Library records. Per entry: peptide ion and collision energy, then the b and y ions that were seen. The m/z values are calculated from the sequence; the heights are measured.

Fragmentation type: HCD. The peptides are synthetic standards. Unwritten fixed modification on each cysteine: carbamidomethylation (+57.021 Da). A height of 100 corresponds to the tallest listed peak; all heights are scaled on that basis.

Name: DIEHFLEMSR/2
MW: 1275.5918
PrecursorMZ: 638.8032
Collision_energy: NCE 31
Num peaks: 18
175.119 8 y1
229.118 18 b2
262.151 5 y2
358.161 3 b3
393.191 18 y3
460.226 100 y7 2+
495.220 25 b4
522.234 25 y4
524.748 25 y8 2+
581.290 12 y9 2+
635.318 60 y5
642.288 13 b5
755.372 4 b6
782.387 92 y6
884.415 6 b7
919.445 37 y7
1015.455 1 b8
1048.488 22 y8

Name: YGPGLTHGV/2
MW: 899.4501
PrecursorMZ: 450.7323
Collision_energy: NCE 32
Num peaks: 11
118.086 2 y1
175.108 6 y2
221.092 11 b2
312.167 32 y3
340.690 100 y7 2+
369.201 8 y8 2+
413.214 17 y4
526.298 7 y5
583.320 44 y6
680.373 18 y7
737.394 23 y8

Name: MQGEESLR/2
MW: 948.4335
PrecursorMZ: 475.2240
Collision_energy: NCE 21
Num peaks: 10
175.119 2 y1
260.106 45 b2
317.128 3 b3
375.235 4 y3
409.704 15 y7 2+
446.170 2 b4
504.278 6 y4
633.320 4 y5
690.342 100 y6
818.400 15 y7

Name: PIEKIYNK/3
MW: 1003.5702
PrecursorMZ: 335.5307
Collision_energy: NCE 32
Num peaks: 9
147.113 68 y1
211.144 36 b2
261.156 100 y2
340.187 38 b3
424.219 88 y3
468.282 11 b4
537.303 33 y4
665.398 25 y5
794.441 20 y6

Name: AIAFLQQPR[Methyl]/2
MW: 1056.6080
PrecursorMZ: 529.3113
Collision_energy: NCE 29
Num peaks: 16
185.128 48 b2
189.135 3 y1
256.166 35 b3
271.656 3 y4 2+
286.187 21 y2
328.198 11 y5 2+
401.732 9 y6 2+
403.234 17 b4
414.246 23 y3
437.251 7 y7 2+
493.793 1 y8 2+
516.318 3 b5
542.305 65 y4
655.389 64 y5
802.457 54 y6
873.494 100 y7

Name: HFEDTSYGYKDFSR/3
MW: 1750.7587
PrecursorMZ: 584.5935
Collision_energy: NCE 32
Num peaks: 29
175.119 18 y1
262.151 8 y2
285.135 65 b2
326.674 22 y5 2+
408.206 17 y6 2+
409.219 71 y3
414.177 6 b3
436.717 30 y7 2+
518.248 32 y8 2+
524.246 100 y4
529.204 24 b4
561.764 18 y9 2+
612.288 36 y10 2+
630.252 12 b5
652.341 75 y5
669.802 31 y11 2+
672.281 13 b11 2+
717.284 41 b6
734.323 70 y12 2+
807.857 77 y13 2+
815.405 32 y6
872.426 98 y7
880.347 6 b7
937.369 27 b8
1035.489 31 y8
1100.432 10 b9
1122.521 19 y9
1223.569 6 y10
1338.596 8 y11

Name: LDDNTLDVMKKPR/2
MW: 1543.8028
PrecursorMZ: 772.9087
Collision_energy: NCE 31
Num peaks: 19
175.119 46 y1
272.172 69 y2
344.145 8 b3
400.267 46 y3
437.252 8 y7 2+
458.188 15 b4
528.362 23 y4
544.318 8 y9 2+
559.236 15 b5
601.340 38 y10 2+
658.853 100 y11 2+
659.402 54 y5
758.471 54 y6
787.347 23 b7
873.497 85 y7
986.582 54 y8
1087.629 23 y9
1201.672 15 y10
1273.646 23 b11

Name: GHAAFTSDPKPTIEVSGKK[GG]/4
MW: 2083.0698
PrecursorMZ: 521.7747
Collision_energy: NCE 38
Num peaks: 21
195.088 97 b2
261.156 36 y1
266.125 81 b3
337.162 62 b4
338.166 7 b10 3+
389.251 40 y2
446.272 38 y3
484.230 46 b5
488.277 4 y8 2+
533.304 100 y4
585.278 24 b6
605.796 18 b12 2+
632.373 33 y5
662.338 9 b13 2+
672.310 10 b7
726.859 5 b14 2+
761.415 15 y6
787.337 90 b8
884.390 7 b9
1012.485 6 b10
1072.600 8 y9

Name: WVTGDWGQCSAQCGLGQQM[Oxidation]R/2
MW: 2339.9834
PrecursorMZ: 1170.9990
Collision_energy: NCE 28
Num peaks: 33
175.119 20 y1
286.155 23 b2
322.154 14 y2
387.203 11 b3
450.213 31 y3
559.251 23 b5
578.271 17 y4
635.293 100 y5
745.330 23 b6
748.377 17 y6
770.327 3 y13 2+
798.837 9 y14 2+
802.352 11 b7
805.398 63 y7
891.877 46 y15 2+
930.410 26 b8
949.391 6 y16 2+
965.429 66 y8
977.901 23 y17 2+
1028.425 83 y18 2+
1077.959 3 y19 2+
1090.441 9 b9
1093.488 46 y9
1164.525 29 y10
1177.473 6 b10
1248.510 6 b11
1251.557 37 y11
1376.569 11 b12
1411.588 29 y12
1539.646 3 y13
1596.668 17 y14
1706.705 6 b15
1782.747 3 y15

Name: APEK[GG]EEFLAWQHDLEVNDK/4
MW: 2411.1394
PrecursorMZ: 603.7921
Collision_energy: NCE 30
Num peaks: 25
147.113 9 y1
169.097 7 b2
262.140 6 y2
298.140 2 b3
376.183 11 y3
399.685 5 b6 2+
452.218 3 y11 3+
473.219 6 b7 2+
475.251 8 y4
485.235 14 y8 2+
489.912 3 y12 3+
549.265 7 y9 2+
642.304 32 y10 2+
677.823 100 y11 2+
717.378 6 y6
734.365 41 y12 2+
781.041 8 y18 3+
798.363 14 b6
807.899 13 y13 2+
832.405 12 y7
872.420 4 y14 2+
945.431 18 b7
969.464 23 y8
1058.515 3 b8
1097.522 3 y9

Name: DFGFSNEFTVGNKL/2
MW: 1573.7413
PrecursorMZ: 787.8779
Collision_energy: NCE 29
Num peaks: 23
132.102 2 y1
260.197 25 y2
263.103 60 b2
320.124 100 b3
374.240 11 y3
431.261 84 y4
467.193 12 b4
530.330 42 y5
554.225 8 b5
554.785 2 y10 2+
628.320 2 y11 2+
631.377 37 y6
656.830 3 y12 2+
668.267 3 b6
778.446 33 y7
797.310 9 b7
907.488 17 y8
944.378 3 b8
1021.531 27 y9
1045.426 3 b9
1108.563 83 y10
1255.632 12 y11
1312.653 28 y12

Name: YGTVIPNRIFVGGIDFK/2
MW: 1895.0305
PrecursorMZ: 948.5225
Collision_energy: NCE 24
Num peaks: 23
147.113 15 y1
294.181 100 y2
409.208 16 y3
421.208 16 b4
534.292 19 b5
579.314 5 y5
636.335 29 y6
681.880 22 y12 2+
687.880 6 b13 2+
735.404 6 y7
738.422 14 y13 2+
801.936 16 b15 2+
838.480 5 y15 2+
875.470 10 b16 2+
882.472 6 y8
1014.573 7 b9
1161.641 9 b10
1260.710 21 b11
1317.731 5 b12
1362.753 65 y12
1487.837 14 b14
1602.864 66 b15
1749.932 9 b16

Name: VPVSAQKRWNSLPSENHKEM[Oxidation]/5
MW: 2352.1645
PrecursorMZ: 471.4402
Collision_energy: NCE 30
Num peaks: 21
166.053 9 y1
197.128 24 b2
280.628 7 y4 2+
295.096 3 y2
329.812 8 y8 3+
337.650 9 y5 2+
423.191 10 y3
445.687 9 y7 2+
494.214 100 y8 2+
550.756 3 y9 2+
591.290 1 y14 3+
627.341 4 b11 2+
633.976 2 y15 3+
657.655 5 y16 3+
674.293 7 y5
686.666 36 y17 3+
719.688 11 y18 3+
803.335 3 y6
822.383 3 y13 2+
890.367 6 y7
987.420 18 y8

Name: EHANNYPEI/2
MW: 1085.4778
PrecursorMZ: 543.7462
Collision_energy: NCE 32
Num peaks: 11
132.102 39 y1
261.145 9 y2
267.109 25 b2
283.620 4 b5 2+
338.146 17 b3
358.197 91 y3
365.151 6 b6 2+
452.189 10 b4
566.232 76 b5
729.295 100 b6
955.390 14 b8